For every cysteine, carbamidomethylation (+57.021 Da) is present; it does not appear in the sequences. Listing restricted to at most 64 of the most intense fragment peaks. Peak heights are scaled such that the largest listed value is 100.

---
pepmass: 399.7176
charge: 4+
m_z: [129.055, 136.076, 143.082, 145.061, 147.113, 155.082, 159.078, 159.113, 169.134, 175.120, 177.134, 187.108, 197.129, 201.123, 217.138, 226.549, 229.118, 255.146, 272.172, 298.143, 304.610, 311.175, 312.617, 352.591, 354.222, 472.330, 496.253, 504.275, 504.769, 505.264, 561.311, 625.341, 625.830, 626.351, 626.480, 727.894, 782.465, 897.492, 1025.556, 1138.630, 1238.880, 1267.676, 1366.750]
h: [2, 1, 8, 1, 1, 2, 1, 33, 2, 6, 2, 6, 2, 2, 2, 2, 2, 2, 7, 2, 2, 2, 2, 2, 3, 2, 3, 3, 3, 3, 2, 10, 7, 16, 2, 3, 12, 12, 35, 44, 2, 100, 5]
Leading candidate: AASVELQDRPEKPR
ID confidence: high
Modifications: none
Calculated mass: 1594.8427 Da
Precursor error: -0.9 ppm
Bond coverage: 9 of 13
Protein's organism: Trichoplusia ni
Neutral mass: 1594.841 Da
Order taken from the database: R9-K12
Peak assignments: 143.08 (b(2)), 159.08 (internal AS), 159.11 (internal SV-CO), 175.12 (y(1)), 187.11 (internal SV), 201.12 (internal VE-CO), 229.12 (internal VE), 255.15 (y(2)-NH3), 272.17 (y(2)), 311.18 (b(4)-H2O), 504.28 (y(8)-H2O++), 504.77 (y(8)-NH3++), 561.31 (y(9)-NH3++), 625.34 (y(10)-H2O++), 625.83 (y(10)-NH3++), 782.47 (y(6)), 897.49 (y(7)), 1025.56 (y(8)), 1138.63 (y(9)), 1267.68 (y(10)), 1366.75 (y(11))

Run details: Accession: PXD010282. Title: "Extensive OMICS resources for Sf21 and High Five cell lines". The study's record names Spodoptera frugiperda and Trichoplusia ni. Conditions of this sample: strain: High Five; material: cells; extract: tryptic peptides, high pH reversed-phase prefractionated; method: MaxQuant Andromeda peak list, HCD FTMS. The digest was prepared with trypsin. Fragment m/z values are singly charged equivalents where a charge could be assigned, and as recorded otherwise.